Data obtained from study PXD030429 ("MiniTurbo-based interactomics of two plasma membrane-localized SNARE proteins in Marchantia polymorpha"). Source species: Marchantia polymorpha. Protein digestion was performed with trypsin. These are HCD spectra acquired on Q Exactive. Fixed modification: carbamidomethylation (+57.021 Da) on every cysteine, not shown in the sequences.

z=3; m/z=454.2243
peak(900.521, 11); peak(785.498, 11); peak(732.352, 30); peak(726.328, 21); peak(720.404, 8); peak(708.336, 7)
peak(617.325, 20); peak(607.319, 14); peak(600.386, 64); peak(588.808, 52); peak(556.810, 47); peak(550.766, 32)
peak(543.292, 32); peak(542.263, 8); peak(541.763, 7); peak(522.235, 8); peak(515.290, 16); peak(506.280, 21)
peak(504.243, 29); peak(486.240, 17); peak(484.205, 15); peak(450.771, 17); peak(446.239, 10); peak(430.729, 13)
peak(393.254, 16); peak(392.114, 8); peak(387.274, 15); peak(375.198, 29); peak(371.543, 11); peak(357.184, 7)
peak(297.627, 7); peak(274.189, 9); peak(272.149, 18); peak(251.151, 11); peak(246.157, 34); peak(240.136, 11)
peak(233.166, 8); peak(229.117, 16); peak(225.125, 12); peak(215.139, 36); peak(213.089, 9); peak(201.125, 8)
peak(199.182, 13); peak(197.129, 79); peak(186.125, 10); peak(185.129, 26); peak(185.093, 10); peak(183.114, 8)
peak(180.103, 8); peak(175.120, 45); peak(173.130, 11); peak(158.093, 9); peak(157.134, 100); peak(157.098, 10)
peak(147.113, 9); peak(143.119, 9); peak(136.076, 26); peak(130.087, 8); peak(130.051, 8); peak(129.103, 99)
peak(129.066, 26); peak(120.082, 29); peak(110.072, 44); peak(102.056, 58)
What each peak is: y1 +R (175.12) | y2 +A (246.16) | y3 +E (375.20) | y4 +E (504.24) | y5 +L (617.33) | y6 +D (732.35) | y7++ +K (430.73) | y1-NH3 (158.09) | y3-H2O (357.18) | y9-H2O++ (550.77) | b2-H2O (225.13) | b6-H2O (726.33) | a1 (102.06) | a2 (215.14)
Plausible peptides:
1) EIEEKDLEEAR, firm
Modified residues: none
Calculated monoisotopic mass: 1359.6518 Da
Backbone bonds with an ion: 7 of 10